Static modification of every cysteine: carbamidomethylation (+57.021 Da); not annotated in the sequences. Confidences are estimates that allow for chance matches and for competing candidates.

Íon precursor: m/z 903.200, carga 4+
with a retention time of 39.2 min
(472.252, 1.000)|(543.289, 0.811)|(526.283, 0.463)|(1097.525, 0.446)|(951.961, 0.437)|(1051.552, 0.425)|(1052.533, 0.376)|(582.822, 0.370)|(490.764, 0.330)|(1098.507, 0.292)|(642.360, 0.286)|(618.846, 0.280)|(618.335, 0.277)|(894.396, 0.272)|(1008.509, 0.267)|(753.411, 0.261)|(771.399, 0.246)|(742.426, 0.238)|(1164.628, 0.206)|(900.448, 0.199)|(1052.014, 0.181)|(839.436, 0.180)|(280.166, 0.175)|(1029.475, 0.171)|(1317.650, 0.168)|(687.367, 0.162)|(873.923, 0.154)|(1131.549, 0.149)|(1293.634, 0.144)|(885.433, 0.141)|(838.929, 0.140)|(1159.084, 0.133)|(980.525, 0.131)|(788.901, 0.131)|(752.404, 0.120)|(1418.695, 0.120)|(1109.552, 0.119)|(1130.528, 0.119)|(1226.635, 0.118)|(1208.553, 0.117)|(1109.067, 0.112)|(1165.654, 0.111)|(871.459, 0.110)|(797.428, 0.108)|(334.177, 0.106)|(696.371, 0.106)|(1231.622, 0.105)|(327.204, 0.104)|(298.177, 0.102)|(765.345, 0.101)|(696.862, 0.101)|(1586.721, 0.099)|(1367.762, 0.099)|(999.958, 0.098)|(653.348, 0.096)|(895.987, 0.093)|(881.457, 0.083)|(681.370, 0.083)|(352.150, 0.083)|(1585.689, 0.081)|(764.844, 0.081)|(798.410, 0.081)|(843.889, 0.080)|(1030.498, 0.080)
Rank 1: SFVYDDKEIPVTISIGVAEQTSDMLEPTHFIK (confidence 90%)
PTMs: none
Molecular formula: C163H253N37O53S
Explained intensity: 23%
Bond coverage: 11 of 31
Measured neutral mass: 3608.771 Da
Order taken from the database: S1-V3, Y4-I9, P10-V11, T12-I13, G16-V17, A18-Q20, S22-L25, P27-K32
What each peak is:
m/z 1097.525: b9
m/z 951.961: y17^2+
m/z 1008.509: y18^2+
m/z 742.426: y6
m/z 1052.014: y19^2+
m/z 280.166: int(PVT-H2O)
m/z 1317.650: y11
m/z 873.923: y15^2+
m/z 1293.634: b11
m/z 1159.084: y21^2+
m/z 788.901: b14-H2O^2+
m/z 1418.695: y12
m/z 871.459: y7
m/z 334.177: b3
m/z 298.177: int(PVT)
Probably mixed in: RELPNAALDALASSLATLDTGPDDATEEEVAPEAR, 4+, precursor 902.94. Ions: y4 472.252, y5 543.289, y6 642.360, b6 681.370, b7 752.404, y7 771.399, b10 1051.552, y10 1130.528, b11 1164.628, y15 1585.689

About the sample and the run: Sample origin: Myxococcus xanthus DK 1622. Recorded for this sample: strain: DK1622 background; material: cells. Proteins were subjected to digestion with trypsin. Fragmentation: HCD; instrument: Orbitrap Exploris 480.